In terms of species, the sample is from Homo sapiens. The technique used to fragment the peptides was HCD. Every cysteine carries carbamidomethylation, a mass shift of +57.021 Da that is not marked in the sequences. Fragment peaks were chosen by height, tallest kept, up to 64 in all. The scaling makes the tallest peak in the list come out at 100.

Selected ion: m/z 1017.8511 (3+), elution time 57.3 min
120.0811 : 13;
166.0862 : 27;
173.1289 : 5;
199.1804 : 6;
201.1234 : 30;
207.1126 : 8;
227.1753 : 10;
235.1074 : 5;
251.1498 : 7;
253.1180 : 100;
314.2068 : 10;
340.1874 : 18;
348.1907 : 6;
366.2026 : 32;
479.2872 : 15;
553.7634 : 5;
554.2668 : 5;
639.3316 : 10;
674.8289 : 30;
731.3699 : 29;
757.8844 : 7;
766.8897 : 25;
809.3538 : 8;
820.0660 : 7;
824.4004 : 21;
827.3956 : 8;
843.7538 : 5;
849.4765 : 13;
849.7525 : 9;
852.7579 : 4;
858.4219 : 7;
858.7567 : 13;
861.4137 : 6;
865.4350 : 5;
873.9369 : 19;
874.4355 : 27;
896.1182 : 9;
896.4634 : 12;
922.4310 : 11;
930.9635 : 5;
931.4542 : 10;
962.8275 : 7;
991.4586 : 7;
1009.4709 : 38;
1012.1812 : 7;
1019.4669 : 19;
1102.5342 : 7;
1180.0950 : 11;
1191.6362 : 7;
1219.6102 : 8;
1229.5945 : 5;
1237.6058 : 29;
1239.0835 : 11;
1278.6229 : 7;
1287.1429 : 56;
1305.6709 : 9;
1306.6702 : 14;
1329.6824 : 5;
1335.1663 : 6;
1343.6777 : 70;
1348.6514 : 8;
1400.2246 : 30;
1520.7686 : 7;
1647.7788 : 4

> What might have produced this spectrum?
* HLGSQGGGDLSPLELADVNGDGLRDVLLSF (0.99)

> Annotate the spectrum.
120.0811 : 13 [imm. F];
166.0862 : 27 [y1];
173.1289 : 5 [int. LS-CO];
199.1804 : 6 [int. LL-CO];
201.1234 : 30 [int. LS];
207.1126 : 8 [unassigned];
227.1753 : 10 [int. LL];
235.1074 : 5 [y2-H2O];
251.1498 : 7 [b2];
253.1180 : 100 [y2];
314.2068 : 10 [int. LLS];
340.1874 : 18 [int. PLE];
348.1907 : 6 [y3-H2O];
366.2026 : 32 [y3];
479.2872 : 15 [y4];
553.7634 : 5 [b12 2+];
554.2668 : 5 [b12 2+ isotope];
639.3316 : 10 [int. PLELAD];
674.8289 : 30 [b14 2+];
731.3699 : 29 [b15 2+];
757.8844 : 7 [b16-H2O 2+];
766.8897 : 25 [b16 2+];
809.3538 : 8 [b9];
820.0660 : 7 [unassigned];
824.4004 : 21 [b17 2+];
827.3956 : 8 [unassigned];
843.7538 : 5 [unassigned];
849.4765 : 13 [y7];
849.7525 : 9 [unassigned];
852.7579 : 4 [unassigned];
858.4219 : 7 [unassigned];
858.7567 : 13 [unassigned];
861.4137 : 6 [unassigned];
865.4350 : 5 [b18-NH3 2+];
873.9369 : 19 [b18 2+];
874.4355 : 27 [b18 2+ isotope];
896.1182 : 9 [unassigned];
896.4634 : 12 [unassigned];
922.4310 : 11 [b10];
930.9635 : 5 [b19 2+];
931.4542 : 10 [unassigned];
962.8275 : 7 [unassigned];
991.4586 : 7 [b11-H2O];
1009.4709 : 38 [b11];
1012.1812 : 7 [p-NH3 3+];
1019.4669 : 19 [unassigned];
1102.5342 : 7 [unassigned];
1180.0950 : 11 [b24 2+];
1191.6362 : 7 [y11];
1219.6102 : 8 [b13];
1229.5945 : 5 [unassigned];
1237.6058 : 29 [b25 2+];
1239.0835 : 11 [unassigned];
1278.6229 : 7 [b26-NH3 2+];
1287.1429 : 56 [b26 2+];
1305.6709 : 9 [y12];
1306.6702 : 14 [y12 isotope];
1329.6824 : 5 [unassigned];
1335.1663 : 6 [b27-NH3 2+];
1343.6777 : 70 [b27 2+];
1348.6514 : 8 [b14];
1400.2246 : 30 [b28 2+];
1520.7686 : 7 [unassigned];
1647.7788 : 4 [b17]

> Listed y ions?
y1, y2, y3, y4, y7, y11 and y12.

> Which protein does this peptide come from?
Protein FAM234B (FAM234B, A2RU67), residues 139 to 168.

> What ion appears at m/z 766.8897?
The ion b16 2+ accounts for m/z 766.8897: the first 16 residues (HLGSQGGGDLSPLELA), charge 2+.

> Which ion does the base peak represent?
m/z 253.1180: y2, the last 2 residues (SF), charge 1+.